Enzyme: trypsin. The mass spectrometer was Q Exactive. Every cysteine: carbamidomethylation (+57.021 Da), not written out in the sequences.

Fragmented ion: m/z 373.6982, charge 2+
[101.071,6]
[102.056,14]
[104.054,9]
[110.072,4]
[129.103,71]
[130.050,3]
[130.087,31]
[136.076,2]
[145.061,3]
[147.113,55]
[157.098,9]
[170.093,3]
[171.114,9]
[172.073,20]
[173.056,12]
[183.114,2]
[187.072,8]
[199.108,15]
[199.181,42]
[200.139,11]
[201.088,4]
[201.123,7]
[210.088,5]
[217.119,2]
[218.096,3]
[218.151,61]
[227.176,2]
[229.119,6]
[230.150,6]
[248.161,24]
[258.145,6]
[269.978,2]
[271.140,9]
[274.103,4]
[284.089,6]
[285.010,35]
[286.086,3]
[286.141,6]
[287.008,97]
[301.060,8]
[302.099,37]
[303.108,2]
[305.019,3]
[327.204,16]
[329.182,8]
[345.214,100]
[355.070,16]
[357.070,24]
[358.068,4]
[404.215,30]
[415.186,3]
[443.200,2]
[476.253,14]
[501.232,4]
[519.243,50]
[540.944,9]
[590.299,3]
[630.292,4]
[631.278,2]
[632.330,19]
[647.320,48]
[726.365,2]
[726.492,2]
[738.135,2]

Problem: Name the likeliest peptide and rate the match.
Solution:
#1 VGNMPTK | firm

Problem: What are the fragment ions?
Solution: y3 at 345.214; a2 at 129.103; y1 at 147.113; y6 at 647.320; y1-NH3 at 130.087; y2 at 248.161; y3-H2O at 327.204; y4 at 476.253; b2 at 157.098; b3 at 271.140; imm. M at 104.054; y2-H2O at 230.150; y6-NH3 at 630.292; y5 at 590.299